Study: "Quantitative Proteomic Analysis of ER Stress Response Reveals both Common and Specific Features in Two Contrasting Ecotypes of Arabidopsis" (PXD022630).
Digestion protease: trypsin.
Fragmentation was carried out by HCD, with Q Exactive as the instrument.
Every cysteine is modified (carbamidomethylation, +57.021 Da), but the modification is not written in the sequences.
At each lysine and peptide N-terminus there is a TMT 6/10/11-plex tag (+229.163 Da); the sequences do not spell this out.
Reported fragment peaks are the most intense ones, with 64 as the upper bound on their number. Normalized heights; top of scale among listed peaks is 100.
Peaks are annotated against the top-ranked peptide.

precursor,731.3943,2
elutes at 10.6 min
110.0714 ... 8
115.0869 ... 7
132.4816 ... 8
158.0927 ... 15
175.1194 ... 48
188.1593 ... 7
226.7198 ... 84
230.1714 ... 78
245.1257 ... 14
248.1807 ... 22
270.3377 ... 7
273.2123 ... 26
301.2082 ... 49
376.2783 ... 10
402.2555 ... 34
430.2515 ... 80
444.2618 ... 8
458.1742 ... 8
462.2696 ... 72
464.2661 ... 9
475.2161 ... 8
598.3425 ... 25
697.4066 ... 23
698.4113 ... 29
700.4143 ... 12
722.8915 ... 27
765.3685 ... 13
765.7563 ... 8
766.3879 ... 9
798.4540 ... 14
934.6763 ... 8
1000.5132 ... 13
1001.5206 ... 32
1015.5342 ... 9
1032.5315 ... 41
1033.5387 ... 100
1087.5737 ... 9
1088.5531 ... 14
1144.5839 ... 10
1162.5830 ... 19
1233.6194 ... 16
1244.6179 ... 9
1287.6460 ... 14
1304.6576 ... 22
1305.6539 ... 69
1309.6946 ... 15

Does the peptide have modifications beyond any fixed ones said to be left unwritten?
No, none to report.

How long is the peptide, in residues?
It contains 12 residues.

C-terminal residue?
The residue is arginine (R).

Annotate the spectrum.
158.0927  y_1-NH3
175.1194  y_1
230.1714  cleaved tag
245.1257  y_2-NH3
273.2123  a_1
301.2082  b_1
402.2555  a_2
430.2515  b_2
444.2618  y_4-H2O
462.2696  y_4
598.3425  b_4
697.4066  b_5
722.8915  prec-NH3++
765.3685  y_7
798.4540  b_6
1000.5132  b_8
1032.5315  y_10
1287.6460  b_11

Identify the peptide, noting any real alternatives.
AEPAVTSDSLSR
Match probability: 0.99

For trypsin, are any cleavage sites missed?
No, none.

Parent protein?
Protein transport protein SEC16A homolog (MAG5, Q9FGK9), residues 425 to 436 (other genes whose proteins hold it: 4).

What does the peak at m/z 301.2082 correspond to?
The ion at m/z 301.2082 is b_1, corresponding to the first residue (A), charge 1+.